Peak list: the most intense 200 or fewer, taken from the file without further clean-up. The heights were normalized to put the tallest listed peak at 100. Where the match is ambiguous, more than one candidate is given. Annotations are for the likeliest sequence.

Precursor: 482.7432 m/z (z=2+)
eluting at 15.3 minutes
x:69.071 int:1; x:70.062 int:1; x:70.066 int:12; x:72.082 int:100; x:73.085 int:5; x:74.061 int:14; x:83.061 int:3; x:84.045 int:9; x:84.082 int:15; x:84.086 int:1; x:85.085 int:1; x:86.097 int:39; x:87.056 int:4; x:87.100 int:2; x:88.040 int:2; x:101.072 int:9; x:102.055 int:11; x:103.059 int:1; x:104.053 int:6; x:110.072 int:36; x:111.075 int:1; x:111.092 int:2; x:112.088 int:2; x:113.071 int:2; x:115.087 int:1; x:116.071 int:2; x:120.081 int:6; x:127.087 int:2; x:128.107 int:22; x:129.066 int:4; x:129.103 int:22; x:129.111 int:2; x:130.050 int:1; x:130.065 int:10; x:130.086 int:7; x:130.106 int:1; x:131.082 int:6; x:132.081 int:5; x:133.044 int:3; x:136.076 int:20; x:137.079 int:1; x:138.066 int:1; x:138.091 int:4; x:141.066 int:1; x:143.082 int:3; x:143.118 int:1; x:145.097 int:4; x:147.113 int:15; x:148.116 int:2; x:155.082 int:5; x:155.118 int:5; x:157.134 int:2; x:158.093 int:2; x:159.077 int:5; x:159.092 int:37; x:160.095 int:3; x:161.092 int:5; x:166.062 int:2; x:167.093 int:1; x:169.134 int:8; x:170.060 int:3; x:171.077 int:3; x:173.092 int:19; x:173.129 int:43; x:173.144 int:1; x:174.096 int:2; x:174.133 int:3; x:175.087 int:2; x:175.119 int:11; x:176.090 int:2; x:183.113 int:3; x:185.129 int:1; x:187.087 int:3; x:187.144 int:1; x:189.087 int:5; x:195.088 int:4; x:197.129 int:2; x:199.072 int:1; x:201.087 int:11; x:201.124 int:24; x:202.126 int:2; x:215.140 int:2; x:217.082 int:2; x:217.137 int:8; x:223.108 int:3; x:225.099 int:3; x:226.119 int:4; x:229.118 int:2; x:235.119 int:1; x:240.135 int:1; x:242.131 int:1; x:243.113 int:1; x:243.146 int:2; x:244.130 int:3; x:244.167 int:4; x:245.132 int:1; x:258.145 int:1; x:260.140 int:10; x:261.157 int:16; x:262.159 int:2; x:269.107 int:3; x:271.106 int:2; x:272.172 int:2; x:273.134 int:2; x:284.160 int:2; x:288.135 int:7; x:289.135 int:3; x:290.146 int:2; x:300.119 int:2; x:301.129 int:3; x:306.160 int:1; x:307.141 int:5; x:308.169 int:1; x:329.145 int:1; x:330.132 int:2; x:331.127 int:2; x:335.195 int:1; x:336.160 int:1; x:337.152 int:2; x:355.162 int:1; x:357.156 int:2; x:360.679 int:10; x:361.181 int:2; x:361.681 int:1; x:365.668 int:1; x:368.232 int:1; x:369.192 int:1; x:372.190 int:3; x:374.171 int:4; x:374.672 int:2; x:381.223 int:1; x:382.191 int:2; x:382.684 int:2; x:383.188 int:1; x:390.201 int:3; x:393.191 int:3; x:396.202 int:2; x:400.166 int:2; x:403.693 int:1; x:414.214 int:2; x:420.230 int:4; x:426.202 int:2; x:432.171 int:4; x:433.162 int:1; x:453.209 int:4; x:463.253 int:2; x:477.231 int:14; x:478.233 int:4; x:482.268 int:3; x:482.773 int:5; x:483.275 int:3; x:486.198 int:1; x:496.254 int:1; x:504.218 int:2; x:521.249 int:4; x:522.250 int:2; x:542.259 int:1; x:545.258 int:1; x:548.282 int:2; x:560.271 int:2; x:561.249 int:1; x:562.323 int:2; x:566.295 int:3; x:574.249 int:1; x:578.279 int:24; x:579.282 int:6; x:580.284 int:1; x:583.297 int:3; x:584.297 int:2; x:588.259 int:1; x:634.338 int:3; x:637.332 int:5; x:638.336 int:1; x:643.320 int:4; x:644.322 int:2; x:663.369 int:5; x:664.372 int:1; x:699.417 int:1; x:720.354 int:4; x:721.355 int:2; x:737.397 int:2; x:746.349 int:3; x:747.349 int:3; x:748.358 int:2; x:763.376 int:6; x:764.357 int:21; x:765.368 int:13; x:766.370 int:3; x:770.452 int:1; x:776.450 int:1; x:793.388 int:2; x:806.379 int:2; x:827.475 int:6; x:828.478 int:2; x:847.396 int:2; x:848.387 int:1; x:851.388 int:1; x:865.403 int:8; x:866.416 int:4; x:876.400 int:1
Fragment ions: y(1) 147.113 | y(2) 261.157 | y(3) 390.201 | y(4) 477.231 | y(5) 578.279 | y(6) 764.357 | y(6)^2 382.684 | y(7) 865.403 | b(2) 201.124 | y(1)-H2O 129.103 | y(1)-NH3 130.086 | y(2)-H2O 243.146 | y(2)-NH3 244.130 | y(3)-H2O 372.190 | y(5)-H2O 560.271 | y(5)-NH3 561.249 | y(6)-H2O 746.349 | y(6)-NH3^2 374.171 | y(7)-H2O 847.396 | y(7)-NH3 848.387 | b(2)-H2O 183.113 | b(3)-H2O 369.192 | a(2) 173.129 | internal SEN 331.127 | internal TSEN 432.171 | imm(V) 72.082 | imm(T) 74.061 | imm(E-H2O) 84.045 | imm(K-NH3) 84.082 | imm(N) 87.056 | imm(E) 102.055 | imm(W) 159.092 | imm(V) M+1 73.085 | imm(K-NH3) M+1 85.085 | imm(E) M+1 103.059 | y(1) M+1 148.116 | imm(W) M+1 160.095 | a(2) M+1 174.133 | b(2) M+1 202.126 | y(2) M+1 262.159 | y(6)-NH3^2 M+1 374.672 | y(6)^2 M+1 383.188 | y(4) M+1 478.233 | y(5) M+1 579.282 | y(5) M+2 580.284 | y(6)-H2O M+1 747.349 | y(6)-H2O M+2 748.358
Best hit: VTWTSENK (99%)
Modifications: none
Elemental formula: C42H65N11O15
Mass error: +5.9 ppm
Measured neutral mass: 963.472 Da

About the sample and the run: Enzymatic digestion was performed using trypsin. Fragmentation type: HCD.